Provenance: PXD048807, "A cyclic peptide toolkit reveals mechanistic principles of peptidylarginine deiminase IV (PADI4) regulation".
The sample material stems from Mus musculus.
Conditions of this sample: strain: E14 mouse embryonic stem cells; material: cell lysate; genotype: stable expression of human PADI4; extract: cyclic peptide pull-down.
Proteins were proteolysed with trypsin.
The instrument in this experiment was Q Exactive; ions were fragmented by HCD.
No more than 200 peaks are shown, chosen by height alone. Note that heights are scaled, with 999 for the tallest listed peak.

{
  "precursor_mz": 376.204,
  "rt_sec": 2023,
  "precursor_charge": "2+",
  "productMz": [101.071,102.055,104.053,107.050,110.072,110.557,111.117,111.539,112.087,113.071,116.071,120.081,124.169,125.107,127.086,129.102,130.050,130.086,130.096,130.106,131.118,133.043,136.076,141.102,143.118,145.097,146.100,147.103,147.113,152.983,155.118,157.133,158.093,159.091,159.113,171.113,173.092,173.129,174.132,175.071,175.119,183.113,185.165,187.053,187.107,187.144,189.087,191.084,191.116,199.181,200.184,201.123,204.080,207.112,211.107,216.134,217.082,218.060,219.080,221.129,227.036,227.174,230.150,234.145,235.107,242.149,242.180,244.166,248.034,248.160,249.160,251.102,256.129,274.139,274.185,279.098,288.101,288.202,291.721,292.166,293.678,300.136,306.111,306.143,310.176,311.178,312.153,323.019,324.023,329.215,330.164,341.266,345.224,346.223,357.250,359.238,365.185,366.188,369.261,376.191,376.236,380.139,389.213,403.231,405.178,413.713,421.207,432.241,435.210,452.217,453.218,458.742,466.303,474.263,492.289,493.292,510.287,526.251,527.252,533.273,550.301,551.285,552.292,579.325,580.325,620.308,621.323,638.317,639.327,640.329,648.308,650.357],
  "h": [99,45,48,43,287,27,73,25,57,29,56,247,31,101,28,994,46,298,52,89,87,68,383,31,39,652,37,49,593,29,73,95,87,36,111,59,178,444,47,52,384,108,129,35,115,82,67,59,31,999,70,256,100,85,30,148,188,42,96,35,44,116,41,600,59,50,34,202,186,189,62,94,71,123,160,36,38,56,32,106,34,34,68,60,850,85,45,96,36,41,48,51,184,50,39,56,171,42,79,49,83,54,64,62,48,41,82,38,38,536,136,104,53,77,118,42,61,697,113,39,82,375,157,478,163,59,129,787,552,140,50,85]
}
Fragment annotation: y1+ +K = 147.113 | y2+ +S = 234.145 | y3+ +M = 365.185 | y4+ +S = 452.217 | y5+ +V = 551.285 | y6+ +S = 638.317 | b2+ +LS = 201.123 | y1-H2O+ = 129.102 | y1-NH3+ = 130.086 | y2-H2O+ = 216.134 | y5-H2O+ = 533.273 | y6-H2O+ = 620.308 | b2-H2O+ = 183.113 | a2+ = 173.129 | int(SVS-H2O) = 256.129 | int(SVS) = 274.139 | int(SMS-H2O) = 288.101 | int(SMS) = 306.111 | int(SVSM) = 405.178 | Imm-M = 104.053 | a2+ isotope = 174.132 | y3+ isotope = 366.188 | y4+ isotope = 453.218 | y5+ isotope = 552.292
Plausible peptides:
1. LSVSMSK [near certain]
Chemical formula: C31H58N8O11S
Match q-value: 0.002
Species: Mus musculus
Order taken from the database: none